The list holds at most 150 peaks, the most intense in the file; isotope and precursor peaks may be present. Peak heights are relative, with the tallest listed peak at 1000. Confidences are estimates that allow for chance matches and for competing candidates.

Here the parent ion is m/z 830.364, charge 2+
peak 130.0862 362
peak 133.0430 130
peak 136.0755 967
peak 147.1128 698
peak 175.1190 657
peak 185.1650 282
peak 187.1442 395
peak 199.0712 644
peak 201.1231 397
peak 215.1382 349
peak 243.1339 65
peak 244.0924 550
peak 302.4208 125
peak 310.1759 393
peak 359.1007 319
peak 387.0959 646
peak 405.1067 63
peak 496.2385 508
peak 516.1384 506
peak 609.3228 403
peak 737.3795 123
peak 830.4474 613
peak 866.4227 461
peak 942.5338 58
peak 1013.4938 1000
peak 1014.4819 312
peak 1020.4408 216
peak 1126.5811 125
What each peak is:
ion	m/z
y1 +K	147.11
y2 +Y	310.18
y4 +GE	496.24
y5 +L	609.32
y6 +Q	737.38
y7 +E	866.42
y8 +F	1013.49
y9 +L	1126.58
b3 +Q[+0.9840]N[+0.9840]C[+57.0215]	405.11
y1-NH3	130.09
b3-H2O	387.10
b4-H2O	516.14
EL-CO internal	215.14
EL internal	243.13
imm C(cam)	133.04
imm Y	136.08
Proposed sequence: Q[+0.9840]N[+0.9840]C[+57.0215]ELFEQLGEYK (0.98)
Modified residues: deamidation on Q1, deamidation on N2 and carbamidomethylation on C3
Share of listed intensity explained: 60%
Backbone bonds with an ion: 9 of 12
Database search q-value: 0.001
From protein: Albumin (ALB, P02768)
Observed mass: 1658.713 Da

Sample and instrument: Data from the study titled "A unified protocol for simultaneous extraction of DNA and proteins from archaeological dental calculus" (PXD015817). The material is from Homo sapiens. The proteins were cleaved with trypsin. What were the spectra measured on? Q Exactive.